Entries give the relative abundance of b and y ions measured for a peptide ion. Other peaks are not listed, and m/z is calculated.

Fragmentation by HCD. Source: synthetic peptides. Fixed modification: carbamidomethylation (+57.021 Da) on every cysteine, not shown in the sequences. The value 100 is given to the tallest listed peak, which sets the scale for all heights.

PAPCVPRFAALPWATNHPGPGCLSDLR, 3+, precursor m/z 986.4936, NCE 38
169.097 | 9 <b2>
175.119 | 25 <y1>
266.150 | 6 <b3>
288.203 | 100 <y2>
403.230 | 3 <y3>
426.181 | 3 <b4>
459.229 | 5 <y8++>
487.740 | 1 <y9++>
490.262 | 3 <y4>
498.758 | 1 <b9++>
525.249 | 4 <b5>
536.266 | 3 <y10++>
590.818 | 2 <b11++>
603.346 | 4 <y5>
639.345 | 6 <b12++>
712.341 | 2 <y13++>
763.377 | 3 <y6>
778.403 | 2 <b7>
820.398 | 6 <y7>
917.451 | 10 <y8>
974.472 | 15 <y9>
996.508 | 3 <b9>
1067.546 | 5 <b10>
1069.541 | 2 <b20++>
1071.525 | 52 <y10>
1180.630 | 11 <b11>
1208.584 | 2 <y11>
1322.627 | 2 <y12>
1423.675 | 1 <y13>
1749.889 | 3 <b16>

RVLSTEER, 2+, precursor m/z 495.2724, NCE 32
175.119 | 54 <y1>
304.162 | 100 <y2>
369.261 | 6 <b3>
557.341 | 12 <b5>
621.284 | 12 <y5>
686.383 | 87 <b6>
734.368 | 28 <y6>
815.426 | 35 <b7>
833.436 | 35 <y7>

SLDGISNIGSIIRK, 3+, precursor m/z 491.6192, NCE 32
147.113 | 11 <y1>
201.123 | 35 <b2>
265.195 | 2 <y4++>
303.214 | 8 <y2>
308.711 | 1 <y5++>
337.221 | 2 <y6++>
373.172 | 7 <b4>
393.763 | 3 <y7++>
416.298 | 9 <y3>
450.785 | 4 <y8++>
494.301 | 29 <y9++>
529.382 | 7 <y4>
550.843 | 7 <y10++>
579.354 | 18 <y11++>
616.414 | 14 <y5>
636.867 | 88 <y12++>
673.436 | 100 <y6>
693.409 | 3 <y13++>
786.520 | 27 <y7>
900.562 | 20 <y8>
987.595 | 40 <y9>